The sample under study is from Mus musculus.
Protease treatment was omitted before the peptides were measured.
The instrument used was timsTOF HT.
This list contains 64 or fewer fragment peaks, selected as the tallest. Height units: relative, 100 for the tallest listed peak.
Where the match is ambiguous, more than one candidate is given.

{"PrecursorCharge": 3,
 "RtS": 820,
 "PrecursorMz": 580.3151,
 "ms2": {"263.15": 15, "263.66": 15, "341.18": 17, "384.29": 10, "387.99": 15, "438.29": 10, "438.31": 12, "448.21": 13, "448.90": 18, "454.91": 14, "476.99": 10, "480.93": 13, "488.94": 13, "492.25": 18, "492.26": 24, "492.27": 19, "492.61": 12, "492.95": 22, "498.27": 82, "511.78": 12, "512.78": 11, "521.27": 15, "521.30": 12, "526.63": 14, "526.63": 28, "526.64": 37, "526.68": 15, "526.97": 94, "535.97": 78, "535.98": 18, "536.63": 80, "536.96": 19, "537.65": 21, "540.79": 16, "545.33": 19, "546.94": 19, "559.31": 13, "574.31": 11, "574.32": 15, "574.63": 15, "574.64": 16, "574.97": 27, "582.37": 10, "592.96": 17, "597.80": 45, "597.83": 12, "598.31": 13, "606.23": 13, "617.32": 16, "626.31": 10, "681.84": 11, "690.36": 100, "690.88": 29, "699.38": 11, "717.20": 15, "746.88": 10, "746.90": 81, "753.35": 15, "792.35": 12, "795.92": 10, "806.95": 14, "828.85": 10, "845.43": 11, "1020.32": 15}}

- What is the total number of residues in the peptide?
  Number of residues: 15.

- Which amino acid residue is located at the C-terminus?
  Aspartate, written D.

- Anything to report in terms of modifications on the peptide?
  Nope.

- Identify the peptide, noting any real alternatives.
  RRPDQQLQGDGKLID (confident)

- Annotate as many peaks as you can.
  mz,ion
545.33,y5
845.43,y8
263.15,b4 2+
511.78,b8 2+
597.80,b10 2+
626.31,b11 2+
690.36,b12 2+
746.90,b13 2+
699.38,y7-H2O
617.32,b11-H2O 2+
681.84,b12-NH3 2+
574.31,p-H2O 3+
574.63,p-NH3 3+
574.64,p-H2O 3+ isotope
574.97,p-H2O 3+ 2nd isotope

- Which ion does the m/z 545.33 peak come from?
  m/z 545.33 = y5; the last 5 residues (GKLID), charge 1+.